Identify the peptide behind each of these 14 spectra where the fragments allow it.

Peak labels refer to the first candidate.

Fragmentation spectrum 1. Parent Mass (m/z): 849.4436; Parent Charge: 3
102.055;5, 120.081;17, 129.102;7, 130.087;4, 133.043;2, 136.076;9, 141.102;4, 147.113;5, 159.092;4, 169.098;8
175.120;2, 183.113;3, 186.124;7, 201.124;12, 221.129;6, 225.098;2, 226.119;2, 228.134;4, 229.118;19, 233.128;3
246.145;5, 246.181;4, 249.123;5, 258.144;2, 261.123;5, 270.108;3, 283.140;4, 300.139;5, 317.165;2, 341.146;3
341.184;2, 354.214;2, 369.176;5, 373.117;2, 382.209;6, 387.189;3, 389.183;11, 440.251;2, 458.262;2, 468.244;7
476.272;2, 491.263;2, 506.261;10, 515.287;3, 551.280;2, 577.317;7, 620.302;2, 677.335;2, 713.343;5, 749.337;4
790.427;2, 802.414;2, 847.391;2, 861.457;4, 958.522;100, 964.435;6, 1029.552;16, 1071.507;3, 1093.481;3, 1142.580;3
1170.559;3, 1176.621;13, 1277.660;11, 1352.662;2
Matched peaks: [(147.113, "y1 +K"), (246.181, "y2 +V"), (476.272, "y4 +TE"), (577.317, "y5 +T"), (790.427, "y7 +NV"), (861.457, "y8 +A"), (958.522, "y9 +P"), (1029.552, "y10 +A"), (515.287, "y10^2"), (1176.621, "y11 +F"), (1277.660, "y12 +T"), (229.118, "b2 +VE"), (387.189, "b4 +TG"), (802.414, "b7 +VMK[+57.0215]"), (1071.507, "b10 +PGD"), (129.102, "y1-H2O"), (130.087, "y1-NH3"), (458.262, "y4-H2O"), (369.176, "b4-H2O"), (468.244, "b5-H2O"), (1352.662, "b13-H2O"), (677.335, "b13-NH3^2"), (1142.580, "b22-NH3^2"), (201.124, "a2"), (141.102, "internal AP-CO"), (169.098, "internal AP"), (221.129, "internal TF-CO"), (249.123, "internal TF"), (258.144, "internal TGV"), (270.108, "internal PGD"), (283.140, "internal PAN"), (317.165, "internal MK[+57.0215]"), (382.209, "internal PANV"), (389.183, "internal TGVM"), (102.055, "E immonium"), (120.081, "F immonium")]
Potential peptides:
- VETGVMK[+57.0215]PGDVVTFAPANVTTEVK 0.65
- VETGVM[+57.0215]KPGDVVTFAPANVTTEVK 0.10
- anything else 0.25
Too few site-determining ions to place the modification firmly.

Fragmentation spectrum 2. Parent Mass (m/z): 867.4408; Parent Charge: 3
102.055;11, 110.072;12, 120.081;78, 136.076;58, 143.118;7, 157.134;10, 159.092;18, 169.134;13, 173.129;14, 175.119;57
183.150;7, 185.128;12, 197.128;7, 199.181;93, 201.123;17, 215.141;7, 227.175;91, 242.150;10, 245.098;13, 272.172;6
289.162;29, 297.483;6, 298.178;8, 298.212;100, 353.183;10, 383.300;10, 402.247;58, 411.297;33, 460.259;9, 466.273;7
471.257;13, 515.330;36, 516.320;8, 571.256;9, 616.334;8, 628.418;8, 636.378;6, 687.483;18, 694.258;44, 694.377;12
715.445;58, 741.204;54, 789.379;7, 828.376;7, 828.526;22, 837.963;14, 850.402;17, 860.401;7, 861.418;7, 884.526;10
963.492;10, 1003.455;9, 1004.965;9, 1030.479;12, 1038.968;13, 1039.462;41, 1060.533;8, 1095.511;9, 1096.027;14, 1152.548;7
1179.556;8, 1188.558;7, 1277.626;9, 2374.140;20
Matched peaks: [(175.119, "y1 +R"), (850.402, "y8"), (963.492, "y9 +L"), (1003.455, "y18^2"), (1038.968, "y19^2 +A"), (1095.511, "y20^2 +L"), (2374.140, "y22 +AL"), (227.175, "b2 +LI"), (298.212, "b3 +A"), (411.297, "b4 +L"), (199.181, "a2"), (383.300, "a4"), (157.134, "internal IA-CO"), (185.128, "internal IA"), (197.128, "internal TL-H2O"), (215.141, "internal TL"), (242.150, "internal QL"), (102.055, "E immonium"), (110.072, "H immonium"), (120.081, "F immonium")]
Potential peptides:
- LIALLANGEFH[+57.0215]SGEQLGETLGMSR 0.30
- anything else 0.70

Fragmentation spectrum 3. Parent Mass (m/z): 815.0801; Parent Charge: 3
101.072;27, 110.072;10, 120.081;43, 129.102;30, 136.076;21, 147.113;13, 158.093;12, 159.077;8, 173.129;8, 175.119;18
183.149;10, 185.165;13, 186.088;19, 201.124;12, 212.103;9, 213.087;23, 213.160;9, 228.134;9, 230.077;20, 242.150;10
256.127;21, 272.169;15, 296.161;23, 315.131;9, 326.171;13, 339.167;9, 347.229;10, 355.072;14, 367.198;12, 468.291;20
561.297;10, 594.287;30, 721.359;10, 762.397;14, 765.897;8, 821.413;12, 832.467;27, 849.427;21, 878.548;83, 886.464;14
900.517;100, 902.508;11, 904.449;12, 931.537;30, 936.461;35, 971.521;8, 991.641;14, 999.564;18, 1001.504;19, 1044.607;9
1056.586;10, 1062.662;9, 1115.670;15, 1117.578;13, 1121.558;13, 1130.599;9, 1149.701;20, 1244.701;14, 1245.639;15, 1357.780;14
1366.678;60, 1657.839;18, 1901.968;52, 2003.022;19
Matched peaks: [(175.119, "y1 +R"), (561.297, "y4 +EKE"), (902.508, "y7 +Q[+0.9840]LV"), (765.897, "y13^2"), (886.464, "y15^2 +LQ"), (1001.504, "y17^2 +VM"), (186.088, "b2 +NA"), (721.359, "y12-H2O^2"), (821.413, "y14-NH3^2"), (158.093, "a2"), (101.072, "Q immonium")]
Potential peptides:
- NAQQVMLQAQEATQQ[+0.9840]LVEKER 0.55
- NAQQVMLQAQEATQ[+0.9840]QLVEKER 0.05
- anything else 0.40
Too few site-determining ions to place the modification firmly.

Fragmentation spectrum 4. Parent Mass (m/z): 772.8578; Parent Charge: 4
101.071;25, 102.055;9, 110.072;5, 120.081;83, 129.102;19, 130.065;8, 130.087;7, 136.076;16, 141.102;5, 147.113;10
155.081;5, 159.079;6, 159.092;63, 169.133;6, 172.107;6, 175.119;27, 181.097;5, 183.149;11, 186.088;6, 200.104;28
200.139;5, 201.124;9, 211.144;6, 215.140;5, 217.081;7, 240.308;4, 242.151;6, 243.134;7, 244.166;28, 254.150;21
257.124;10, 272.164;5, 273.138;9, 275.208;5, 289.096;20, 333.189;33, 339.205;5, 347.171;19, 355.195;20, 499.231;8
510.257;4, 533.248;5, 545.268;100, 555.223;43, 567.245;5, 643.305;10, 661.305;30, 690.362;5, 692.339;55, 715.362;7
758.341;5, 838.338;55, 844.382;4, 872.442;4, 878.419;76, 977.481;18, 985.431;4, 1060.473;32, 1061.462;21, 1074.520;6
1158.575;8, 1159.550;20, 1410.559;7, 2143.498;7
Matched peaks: [(175.119, "y1 +R"), (333.189, "y3 +SA"), (545.268, "y5 +PD"), (273.138, "y5^2"), (692.339, "y6 +F"), (878.419, "y7 +W"), (977.481, "y8 +V"), (555.223, "b5"), (838.338, "b8 +PAD"), (172.107, "internal AQ-CO"), (186.088, "internal GQ"), (200.104, "internal AQ"), (217.081, "internal SE"), (257.124, "internal QAG"), (567.245, "internal PADPAD"), (101.071, "Q immonium"), (102.055, "E immonium"), (120.081, "F immonium"), (159.092, "W immonium")]
Potential peptides:
- C[+39.9949]KPADPADPTSSEAFVAQAGQVWFPDSAR 0.35
- anything else 0.65

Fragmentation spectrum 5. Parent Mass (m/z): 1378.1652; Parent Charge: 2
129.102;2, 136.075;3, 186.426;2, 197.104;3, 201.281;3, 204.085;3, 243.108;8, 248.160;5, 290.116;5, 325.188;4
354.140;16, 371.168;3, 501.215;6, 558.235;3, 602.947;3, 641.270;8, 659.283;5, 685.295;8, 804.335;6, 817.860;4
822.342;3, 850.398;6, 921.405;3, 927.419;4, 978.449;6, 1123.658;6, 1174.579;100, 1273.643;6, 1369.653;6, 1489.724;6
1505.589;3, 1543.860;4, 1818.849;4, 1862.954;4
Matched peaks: no ion series assigned
Potential peptides: none found

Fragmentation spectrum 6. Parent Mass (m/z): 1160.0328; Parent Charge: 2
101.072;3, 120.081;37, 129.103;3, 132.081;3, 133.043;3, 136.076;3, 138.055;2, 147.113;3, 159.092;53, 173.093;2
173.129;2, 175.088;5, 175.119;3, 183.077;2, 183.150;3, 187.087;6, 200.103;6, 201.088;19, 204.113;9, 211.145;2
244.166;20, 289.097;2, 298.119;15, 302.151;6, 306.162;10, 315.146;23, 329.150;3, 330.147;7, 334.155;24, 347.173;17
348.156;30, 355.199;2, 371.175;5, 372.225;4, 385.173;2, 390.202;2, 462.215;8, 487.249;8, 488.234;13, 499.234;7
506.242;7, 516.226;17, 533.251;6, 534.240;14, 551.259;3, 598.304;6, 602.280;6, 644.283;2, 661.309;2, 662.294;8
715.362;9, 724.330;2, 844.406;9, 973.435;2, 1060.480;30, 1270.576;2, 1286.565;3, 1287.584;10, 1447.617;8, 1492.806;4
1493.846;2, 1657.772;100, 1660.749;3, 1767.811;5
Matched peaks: [(147.113, "y1 +K"), (244.166, "y2 +P"), (372.225, "y3 +Q"), (487.249, "y4 +D"), (602.280, "y5 +D"), (715.362, "y6 +L"), (844.406, "y7 +E"), (1060.480, "y9 +SE"), (724.330, "y12^2 +C[+57.0215]QV"), (1657.772, "y14 +PL"), (201.088, "b2 +Q[+0.9840]A"), (348.156, "b3 +F"), (534.240, "b4 +W"), (662.294, "b5 +Q"), (129.103, "y1-H2O"), (355.199, "y3-NH3"), (1270.576, "y11-NH3"), (1767.811, "y15-H2O"), (183.077, "b2-H2O"), (330.147, "b3-H2O"), (516.226, "b4-H2O"), (644.283, "b5-H2O"), (173.093, "a2"), (506.242, "a4"), (183.150, "internal PL-CO"), (211.145, "internal PL"), (289.097, "internal C[+57.0215]Q"), (306.162, "internal FW-CO"), (315.146, "internal WQ"), (334.155, "internal FW"), (371.175, "internal PLC[+57.0215]"), (462.215, "internal FWQ"), (499.234, "internal QPLC[+57.0215]"), (533.251, "internal AFWQ"), (598.304, "internal PLC[+57.0215]QV"), (101.072, "Q immonium"), (120.081, "F immonium"), (133.043, "C(cam) immonium"), (159.092, "W immonium")]
Potential peptides:
- Q[+0.9840]AFWQPLC[+57.0215]QVSEELDDQPK 0.98
Protein match: Variant surface glycoprotein MITAT 1.2 (P26332) | Species: Trypanosoma brucei

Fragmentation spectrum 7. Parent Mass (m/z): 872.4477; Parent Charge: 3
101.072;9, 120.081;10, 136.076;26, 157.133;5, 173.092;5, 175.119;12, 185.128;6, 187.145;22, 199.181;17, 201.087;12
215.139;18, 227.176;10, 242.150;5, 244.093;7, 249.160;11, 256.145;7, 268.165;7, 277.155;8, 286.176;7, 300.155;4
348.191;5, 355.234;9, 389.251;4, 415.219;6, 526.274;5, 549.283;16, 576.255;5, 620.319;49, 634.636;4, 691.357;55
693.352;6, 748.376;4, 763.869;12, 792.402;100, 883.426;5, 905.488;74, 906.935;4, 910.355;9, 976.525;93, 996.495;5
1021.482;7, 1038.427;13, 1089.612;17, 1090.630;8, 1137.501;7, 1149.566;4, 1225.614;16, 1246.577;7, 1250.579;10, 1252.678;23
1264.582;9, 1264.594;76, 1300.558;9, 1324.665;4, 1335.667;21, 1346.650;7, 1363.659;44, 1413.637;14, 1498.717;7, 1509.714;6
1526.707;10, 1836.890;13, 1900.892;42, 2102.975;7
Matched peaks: [(175.119, "y1 +R"), (389.251, "y3 +TL"), (549.283, "y4 +C[+57.0215]"), (620.319, "y5 +A"), (691.357, "y6 +A"), (792.402, "y7 +T"), (905.488, "y8 +L"), (976.525, "y9 +A"), (1089.612, "y10 +I"), (1252.678, "y11 +Y"), (227.176, "b2 +IL"), (355.234, "b3 +Q"), (1149.566, "b10"), (1264.594, "b11 +D"), (1363.659, "b12 +V"), (763.869, "b13^2 +Y"), (1246.577, "b11-H2O"), (1346.650, "b12-NH3"), (1509.714, "b13-NH3"), (199.181, "a2"), (1335.667, "a12"), (157.133, "internal IA-CO"), (173.092, "internal TA"), (185.128, "internal IA"), (187.145, "internal LT-CO"), (215.139, "internal LT"), (242.150, "internal LQ"), (244.093, "internal N[+0.9840]Q"), (249.160, "internal YI-CO"), (268.165, "internal ALT-H2O"), (277.155, "internal YI"), (286.176, "internal ALT"), (348.191, "internal YIA"), (101.072, "Q immonium"), (136.076, "Y immonium")]
Potential peptides:
- ILQSAQHN[+0.9840]QQDVYIALTAAC[+57.0215]TLR 0.35
- ILQSAQHNQQ[+0.9840]DVYIALTAAC[+57.0215]TLR 0.25
- ILQSAQHNQ[+0.9840]QDVYIALTAAC[+57.0215]TLR 0.20
- ILQSAQ[+0.9840]HNQQDVYIALTAAC[+57.0215]TLR 0.15
Too few site-determining ions to place the modification firmly.
Protein match: Acetyl-CoA carboxylase, putative (Tb08.10K10.720, Q57YR7) | Species: Trypanosoma brucei

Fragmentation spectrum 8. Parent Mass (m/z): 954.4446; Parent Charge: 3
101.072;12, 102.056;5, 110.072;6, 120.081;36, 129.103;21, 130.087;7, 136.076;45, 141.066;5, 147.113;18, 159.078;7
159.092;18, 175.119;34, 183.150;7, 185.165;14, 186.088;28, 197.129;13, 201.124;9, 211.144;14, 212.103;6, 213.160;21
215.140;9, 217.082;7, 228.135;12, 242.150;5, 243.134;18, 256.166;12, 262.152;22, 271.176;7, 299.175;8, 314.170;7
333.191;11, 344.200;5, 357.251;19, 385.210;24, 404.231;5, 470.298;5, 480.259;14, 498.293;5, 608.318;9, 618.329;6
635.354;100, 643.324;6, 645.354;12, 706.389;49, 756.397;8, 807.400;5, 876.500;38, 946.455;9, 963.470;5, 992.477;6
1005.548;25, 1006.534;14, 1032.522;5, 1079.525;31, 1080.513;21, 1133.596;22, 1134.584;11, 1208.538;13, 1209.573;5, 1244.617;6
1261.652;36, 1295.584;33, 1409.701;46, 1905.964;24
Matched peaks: [(175.119, "y1 +R"), (262.152, "y2 +S"), (333.191, "y3 +A"), (480.259, "y4 +F"), (608.318, "y5 +Q"), (992.477, "y9"), (1079.525, "y10 +S"), (1208.538, "y11 +E"), (1295.584, "y12 +S"), (213.160, "b2 +VL"), (344.200, "b3 +M"), (963.470, "b8"), (946.455, "b8-NH3"), (185.165, "a2"), (101.072, "Q immonium"), (102.056, "E immonium"), (120.081, "F immonium"), (136.076, "Y immonium")]
Potential peptides:
- VLMFVC[+57.0215]VNPASYNASESN[-17.0265]SSLQFASR 0.35
- anything else 0.65

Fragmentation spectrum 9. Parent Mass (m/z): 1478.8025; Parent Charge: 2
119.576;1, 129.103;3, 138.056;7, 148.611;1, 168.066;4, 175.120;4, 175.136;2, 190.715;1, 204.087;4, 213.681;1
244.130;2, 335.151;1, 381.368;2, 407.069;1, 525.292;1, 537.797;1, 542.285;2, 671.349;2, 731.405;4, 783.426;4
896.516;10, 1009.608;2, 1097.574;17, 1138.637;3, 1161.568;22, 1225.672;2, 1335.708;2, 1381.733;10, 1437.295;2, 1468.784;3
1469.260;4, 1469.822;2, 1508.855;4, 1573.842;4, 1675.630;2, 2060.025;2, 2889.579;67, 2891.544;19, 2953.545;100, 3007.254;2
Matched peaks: [(175.120, "y1 +R"), (731.405, "y7"), (1161.568, "y10 +PWM[+15.9949]"), (542.285, "b5"), (783.426, "b8 +GAL"), (896.516, "b9 +L"), (1009.608, "b10 +L"), (1138.637, "b11 +E"), (1381.733, "b13 +QD"), (1097.574, "y10-CH4SO"), (1225.672, "y11-CH4SO"), (1508.855, "y14-CH4SO"), (1468.784, "prec-NH3^2")]
Potential peptides:
- GIDKQGALLLEQDGIIKPWM[+15.9949]GGEISLR at M+3 0.80
- GIDKQGALLLEQDGIIKPW[+15.9949]MGGEISLR at M+3 0.10
Too few site-determining ions to place the modification firmly.
Protein match: Bifunctional ligase/repressor BirA (birA, P06709) | Species: Escherichia coli

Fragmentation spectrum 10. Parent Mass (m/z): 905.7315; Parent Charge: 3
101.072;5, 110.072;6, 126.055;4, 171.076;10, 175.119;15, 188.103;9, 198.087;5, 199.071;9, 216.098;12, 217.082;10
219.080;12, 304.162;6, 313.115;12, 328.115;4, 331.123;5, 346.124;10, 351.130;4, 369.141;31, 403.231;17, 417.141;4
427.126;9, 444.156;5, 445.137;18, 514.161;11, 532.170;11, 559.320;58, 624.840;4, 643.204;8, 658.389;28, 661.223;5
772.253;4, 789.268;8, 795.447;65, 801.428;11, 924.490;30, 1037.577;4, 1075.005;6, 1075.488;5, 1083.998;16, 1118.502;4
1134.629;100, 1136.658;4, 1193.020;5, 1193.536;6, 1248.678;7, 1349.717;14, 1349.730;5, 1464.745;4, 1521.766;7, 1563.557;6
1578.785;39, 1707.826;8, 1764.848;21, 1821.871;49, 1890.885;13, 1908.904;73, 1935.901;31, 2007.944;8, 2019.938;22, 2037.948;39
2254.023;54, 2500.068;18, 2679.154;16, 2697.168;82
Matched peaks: [(175.119, "y1 +R"), (304.162, "y2 +E"), (403.231, "y3 +V"), (559.320, "y5 +GV"), (658.389, "y6 +V"), (795.447, "y7 +H"), (924.490, "y8 +E"), (1037.577, "y9 +L"), (1134.629, "y10 +P"), (1248.678, "y11 +N"), (624.840, "y11^2"), (1349.717, "y12 +T"), (1464.745, "y13 +D"), (1521.766, "y14 +G"), (1578.785, "y15 +G"), (1707.826, "y16 +E"), (1764.848, "y17 +G"), (1821.871, "y18 +G"), (1908.904, "y19 +S"), (2037.948, "y20 +E"), (1083.998, "y21^2 +E"), (2254.023, "y22 +S"), (216.098, "b2 +QS"), (331.123, "b3 +N[+0.9840]"), (1890.885, "y19-H2O"), (2019.938, "y20-H2O"), (1075.488, "y21-NH3^2"), (1118.502, "y22-H2O^2"), (198.087, "b2-H2O"), (199.071, "b2-NH3"), (313.115, "b3-H2O"), (444.156, "b4-H2O"), (445.137, "b4-NH3"), (532.170, "b5-NH3"), (789.268, "b7-H2O"), (1563.557, "b16-H2O"), (101.072, "a1"), (188.103, "a2"), (217.082, "internal SE"), (219.080, "internal MS"), (328.115, "internal SEE-H2O"), (346.124, "internal SEE"), (110.072, "H immonium")]
Potential peptides:
- QSN[+0.9840]MSEESGGEGGDTNPLEHVGVVER 0.98
Protein match: Sodium stibogluconate resistance protein (Tb07.27E10.660, Q57ZF5) | Species: Trypanosoma brucei

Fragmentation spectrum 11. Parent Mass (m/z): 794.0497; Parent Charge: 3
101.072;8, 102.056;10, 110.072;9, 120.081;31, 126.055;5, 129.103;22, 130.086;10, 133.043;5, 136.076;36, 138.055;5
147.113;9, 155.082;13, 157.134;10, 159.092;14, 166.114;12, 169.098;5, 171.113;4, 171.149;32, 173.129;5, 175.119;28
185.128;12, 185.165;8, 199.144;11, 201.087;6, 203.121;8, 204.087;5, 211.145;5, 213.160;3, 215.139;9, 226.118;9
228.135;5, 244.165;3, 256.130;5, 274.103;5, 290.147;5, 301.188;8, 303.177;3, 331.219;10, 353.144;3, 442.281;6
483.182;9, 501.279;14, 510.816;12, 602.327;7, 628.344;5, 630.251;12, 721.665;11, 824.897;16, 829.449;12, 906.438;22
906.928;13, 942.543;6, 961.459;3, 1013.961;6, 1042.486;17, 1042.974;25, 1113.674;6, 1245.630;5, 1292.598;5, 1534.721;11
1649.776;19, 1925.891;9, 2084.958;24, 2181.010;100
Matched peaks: [(175.119, "y1 +R"), (331.219, "y2 +R"), (166.114, "y2^2"), (1649.776, "y13"), (906.928, "y14^2 +Y"), (2084.958, "y17 +GTN"), (1042.974, "y17^2"), (199.144, "b2 +VV"), (171.149, "a2"), (256.130, "internal PGT"), (101.072, "Q immonium"), (102.056, "E immonium"), (133.043, "C(cam) immonium"), (136.076, "Y immonium")]
Potential peptides:
- VVPGTNYNLEIQC[+57.0215]GM[+15.9949]ID[+14.0157]DRR 0.15
- VVPGTNYNLEIQC[+57.0215]GM[+15.9949]IDD[+14.0157]RR 0.15
- VVPGTNYNLE[+14.0157]IQC[+57.0215]GM[+15.9949]IDDRR 0.10
- anything else 0.60
Too few site-determining ions to place the modification firmly.

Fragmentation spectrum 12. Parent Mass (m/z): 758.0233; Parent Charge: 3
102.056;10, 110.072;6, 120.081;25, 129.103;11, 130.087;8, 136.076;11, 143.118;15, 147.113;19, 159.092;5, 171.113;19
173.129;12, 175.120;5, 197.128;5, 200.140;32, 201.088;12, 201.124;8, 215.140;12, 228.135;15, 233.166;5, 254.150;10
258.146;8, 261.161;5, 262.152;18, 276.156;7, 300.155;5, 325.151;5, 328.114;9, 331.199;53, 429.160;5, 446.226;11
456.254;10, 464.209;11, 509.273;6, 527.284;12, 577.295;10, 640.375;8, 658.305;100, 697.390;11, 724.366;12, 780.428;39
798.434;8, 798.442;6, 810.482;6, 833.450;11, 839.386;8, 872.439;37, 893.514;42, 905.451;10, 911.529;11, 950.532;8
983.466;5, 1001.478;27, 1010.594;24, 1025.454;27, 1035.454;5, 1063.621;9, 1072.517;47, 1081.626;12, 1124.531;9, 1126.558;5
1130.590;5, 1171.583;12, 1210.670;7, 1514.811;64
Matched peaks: [(175.120, "y1 +R"), (262.152, "y2 +S"), (464.209, "y4 +SD"), (577.295, "y5 +I"), (724.366, "y6 +F"), (839.386, "y7 +D"), (1025.454, "y9 +S[+27.9949]A"), (1124.531, "y10 +V"), (228.135, "b2 +NI"), (1035.454, "b9"), (200.140, "a2"), (102.056, "E immonium"), (120.081, "F immonium"), (136.076, "Y immonium")]
Potential peptides:
- NILGYTDEELVS[+27.9949]ADFISDSR 0.85
- anything else 0.15
Protein match: Glyceraldehyde-3-phosphate dehydrogenase, glycosomal (P22512) | Species: Trypanosoma brucei

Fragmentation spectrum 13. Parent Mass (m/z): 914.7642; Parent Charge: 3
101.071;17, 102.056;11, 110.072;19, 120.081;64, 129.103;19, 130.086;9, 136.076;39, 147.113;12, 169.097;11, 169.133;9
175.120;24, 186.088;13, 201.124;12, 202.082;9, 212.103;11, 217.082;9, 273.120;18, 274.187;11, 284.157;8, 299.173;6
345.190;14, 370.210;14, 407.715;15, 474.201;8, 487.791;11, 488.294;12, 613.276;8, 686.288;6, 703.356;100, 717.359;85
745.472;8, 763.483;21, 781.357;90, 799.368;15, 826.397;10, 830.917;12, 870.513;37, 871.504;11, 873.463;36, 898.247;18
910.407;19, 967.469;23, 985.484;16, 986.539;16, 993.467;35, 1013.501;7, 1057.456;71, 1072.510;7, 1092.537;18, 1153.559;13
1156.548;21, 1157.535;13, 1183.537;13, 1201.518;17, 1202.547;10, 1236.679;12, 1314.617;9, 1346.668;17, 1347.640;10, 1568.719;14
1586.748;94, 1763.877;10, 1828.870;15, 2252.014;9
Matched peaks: [(147.113, "y1 +K"), (613.276, "y5"), (781.357, "y7 +PA"), (910.407, "y8 +E"), (1057.456, "y9 +F"), (1156.548, "y10 +V"), (1157.535, "y21^2"), (686.288, "b5"), (799.368, "b6 +L"), (985.484, "b8 +SV"), (1072.510, "b9 +S"), (1314.617, "b11 +EI"), (1586.748, "b14 +SNA"), (129.103, "y1-H2O"), (130.086, "y1-NH3"), (717.359, "y7-CH4SO"), (993.467, "y9-CH4SO"), (1092.537, "y10-CH4SO"), (967.469, "b8-H2O"), (1183.537, "b10-H2O"), (1568.719, "b14-H2O"), (169.097, "internal PA"), (186.088, "internal NA"), (201.124, "internal LS"), (202.082, "internal SN"), (217.082, "internal SE"), (273.120, "internal SNA"), (101.071, "Q immonium"), (102.056, "E immonium"), (110.072, "H immonium"), (120.081, "F immonium"), (136.076, "Y immonium")]
Potential peptides:
- AYH[+57.0215]EQLSVSEISNAVFEPASM[+15.9949]MTK 0.65
- AYHE[+57.0215]QLSVSEISNAVFEPASM[+15.9949]MTK 0.05
- anything else 0.30
Too few site-determining ions to place the modification firmly.

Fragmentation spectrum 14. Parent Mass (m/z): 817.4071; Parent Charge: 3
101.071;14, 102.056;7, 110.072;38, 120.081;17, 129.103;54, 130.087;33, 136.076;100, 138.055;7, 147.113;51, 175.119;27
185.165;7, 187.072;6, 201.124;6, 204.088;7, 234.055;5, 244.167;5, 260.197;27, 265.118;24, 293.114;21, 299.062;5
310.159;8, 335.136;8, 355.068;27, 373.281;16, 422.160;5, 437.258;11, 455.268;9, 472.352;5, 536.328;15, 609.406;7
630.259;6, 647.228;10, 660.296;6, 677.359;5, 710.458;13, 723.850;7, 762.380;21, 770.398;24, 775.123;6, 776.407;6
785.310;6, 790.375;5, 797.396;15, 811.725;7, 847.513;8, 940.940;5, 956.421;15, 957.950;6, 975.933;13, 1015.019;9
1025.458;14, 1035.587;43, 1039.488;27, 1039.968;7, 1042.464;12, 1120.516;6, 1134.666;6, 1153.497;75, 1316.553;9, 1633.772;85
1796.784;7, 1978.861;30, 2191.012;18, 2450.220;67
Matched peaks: [(147.113, "y1 +K"), (260.197, "y2 +L"), (373.281, "y3 +L"), (472.352, "y4 +V"), (609.406, "y5 +H"), (710.458, "y6 +T"), (847.513, "y7 +H"), (1035.587, "y9 +TS"), (1134.666, "y10 +V"), (1015.019, "y17^2"), (293.114, "b2 +YE"), (422.160, "b3 +E"), (630.259, "b5 +AH"), (1153.497, "b9"), (1316.553, "b10 +Y"), (1978.861, "b16"), (1039.488, "b17^2 +V"), (2191.012, "b18 +L"), (129.103, "y1-H2O"), (130.087, "y1-NH3"), (265.118, "a2"), (811.725, "prec-NH3^3"), (2450.220, "prec"), (201.124, "internal VT"), (101.071, "Q immonium"), (102.056, "E immonium"), (110.072, "H immonium"), (136.076, "Y immonium")]
Potential peptides:
- YEEAHEH[+15.9949]LQYVTSHTHVLLK 0.55
- YEEAH[+15.9949]EHLQYVTSHTHVLLK 0.15
- anything else 0.30
Too few site-determining ions to place the modification firmly.

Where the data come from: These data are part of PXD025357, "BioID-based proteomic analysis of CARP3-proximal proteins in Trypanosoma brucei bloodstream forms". The origin of the sample is Trypanosoma brucei. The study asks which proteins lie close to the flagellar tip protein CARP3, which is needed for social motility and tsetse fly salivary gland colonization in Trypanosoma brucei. Cleaved with trypsin. Data were collected on Q Exactive. Fragment m/z values are singly charged equivalents where a charge could be assigned, and as recorded otherwise.